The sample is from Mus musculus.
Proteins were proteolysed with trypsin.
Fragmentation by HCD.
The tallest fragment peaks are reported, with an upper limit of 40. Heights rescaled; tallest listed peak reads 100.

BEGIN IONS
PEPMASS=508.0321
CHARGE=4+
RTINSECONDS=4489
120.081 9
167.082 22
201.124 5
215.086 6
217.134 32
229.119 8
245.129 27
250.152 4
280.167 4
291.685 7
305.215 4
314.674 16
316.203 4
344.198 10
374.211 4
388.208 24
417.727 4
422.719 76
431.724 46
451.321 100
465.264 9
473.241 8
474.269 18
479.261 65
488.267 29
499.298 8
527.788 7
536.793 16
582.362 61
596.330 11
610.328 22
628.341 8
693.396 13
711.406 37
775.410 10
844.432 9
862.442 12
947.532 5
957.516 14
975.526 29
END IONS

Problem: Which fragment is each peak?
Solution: y1 (451.321) | y2 (582.362) | y2^2+ (291.685) | y3 (711.406) | y11^4+ (417.727) | b2 (499.298) | b2^2+ (250.152) | b3 (628.341) | b3^2+ (314.674) | b4 (775.410) | b4^2+ (388.208) | b5 (862.442) | b5^2+ (431.724) | b6 (975.526) | b6^2+ (488.267) | b7^2+ (536.793) | b8^2+ (610.328) | y3-H2O (693.396) | b5-H2O (844.432) | b5-H2O^2+ (422.719) | b6-H2O (957.516) | b6-H2O^2+ (479.261) | b7-H2O^2+ (527.788) | a6 (947.532) | int(SI) (201.124) | int(PF-CO) (217.134) | int(VE) (229.119) | int(PF) (245.129) | int(PFV) (344.198) | int(PFVE) (473.241) | F immonium (120.081) | tag ion (305.215)

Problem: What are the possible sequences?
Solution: (tmtpro)-GHEFSIPFVEMK(tmtpro)
Estimated probability: 99%
Other possibilities: -